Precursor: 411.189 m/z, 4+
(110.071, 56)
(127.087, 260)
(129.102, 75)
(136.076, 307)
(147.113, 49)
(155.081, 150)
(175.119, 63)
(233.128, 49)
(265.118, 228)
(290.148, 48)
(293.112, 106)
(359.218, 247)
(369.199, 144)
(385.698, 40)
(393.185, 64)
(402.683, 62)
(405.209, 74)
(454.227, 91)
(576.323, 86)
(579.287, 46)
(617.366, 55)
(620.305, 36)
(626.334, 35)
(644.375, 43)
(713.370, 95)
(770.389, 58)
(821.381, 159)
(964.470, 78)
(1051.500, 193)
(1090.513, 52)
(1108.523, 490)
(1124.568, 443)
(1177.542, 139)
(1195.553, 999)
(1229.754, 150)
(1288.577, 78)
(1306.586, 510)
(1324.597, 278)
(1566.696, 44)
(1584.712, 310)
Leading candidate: GPYESGSGH[+57.0215]SSGLGHR (50%); else GPYESGSGHSSGLGH[+57.0215]R (15%)
Interpreted peaks for the leading candidate: 110.071 is immonium H, 127.087 is a2, 136.076 is immonium Y, 155.081 is b2, 175.119 is y1, 265.118 is int. YE-CO, 290.148 is a3, 293.112 is int. YE, 369.199 is y3, 454.227 is y8^2+, 626.334 is y6, 713.370 is y7, 964.470 is y9, 1051.500 is y10, 1090.513 is y11-H2O, 1108.523 is y11, 1177.542 is y12-H2O, 1195.553 is y12, 1306.586 is y13-H2O, 1324.597 is y13, 1566.696 is y15-H2O, 1584.712 is y15

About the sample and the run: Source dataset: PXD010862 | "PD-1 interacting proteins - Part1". The sample analysed here came from Mus musculus. The sample: material: CD4+ effector T cells; extract: Strep-Tactin affinity purification of PD-1 complexes. Peptides were produced with trypsin as the protease. Spectra were acquired on Orbitrap Fusion Lumos. The software merged each recognised isotope cluster into one peak at charge 1.